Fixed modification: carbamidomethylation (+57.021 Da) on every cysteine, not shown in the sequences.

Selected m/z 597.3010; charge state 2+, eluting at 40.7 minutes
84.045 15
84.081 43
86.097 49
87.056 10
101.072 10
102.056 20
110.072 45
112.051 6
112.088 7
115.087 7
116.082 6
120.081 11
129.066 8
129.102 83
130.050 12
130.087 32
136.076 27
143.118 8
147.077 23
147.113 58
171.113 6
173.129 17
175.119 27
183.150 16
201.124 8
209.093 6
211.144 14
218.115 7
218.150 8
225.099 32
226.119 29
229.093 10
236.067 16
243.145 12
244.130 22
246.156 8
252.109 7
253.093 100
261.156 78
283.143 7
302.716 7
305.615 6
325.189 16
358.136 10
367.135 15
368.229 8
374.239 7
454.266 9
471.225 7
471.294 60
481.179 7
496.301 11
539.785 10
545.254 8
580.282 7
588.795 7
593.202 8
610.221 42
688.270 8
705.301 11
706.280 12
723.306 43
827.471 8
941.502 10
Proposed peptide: DHNNELPINK - secure
PTMs: none | Elemental formula: C50H80N16O18 | Calculated monoisotopic mass: 1192.5836 Da | Mass error: +3.2 ppm | Intensity explained: 73% | Source protein: NUC153 domain-containing protein (nol-10, Q19974) | Organism: Caenorhabditis elegans | Neutral mass: 1192.587 Da
Identified fragments: 84.045 [imm. E-H2O], 84.081 [imm. K-NH3], 86.097 [imm. L/I], 87.056 [imm. N], 102.056 [imm. E], 110.072 [imm. H], 129.102 [y1-H2O], 130.087 [y1-NH3], 147.113 [y1], 183.150 [int. LP-CO], 211.144 [int. LP], 225.099 [a2], 229.093 [int. NN], 243.145 [y2-H2O], 244.130 [y2-NH3], 252.109 [int. HN], 253.093 [b2], 261.156 [y2], 305.615 [b5 2+], 325.189 [int. PIN], 358.136 [int. NNE], 367.135 [b3], 374.239 [y3], 454.266 [y4-NH3], 471.294 [y4], 481.179 [b4], 539.785 [y9 2+], 610.221 [b5], 705.301 [b6-H2O], 706.280 [b6-NH3], 723.306 [b6], 827.471 [y7], 941.502 [y8]

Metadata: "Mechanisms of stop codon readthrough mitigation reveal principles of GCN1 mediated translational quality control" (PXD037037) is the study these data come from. The study's record names Caenorhabditis elegans and Homo sapiens. Digestion protease: trypsin. Instrument: Q Exactive HF (fragmentation by HCD).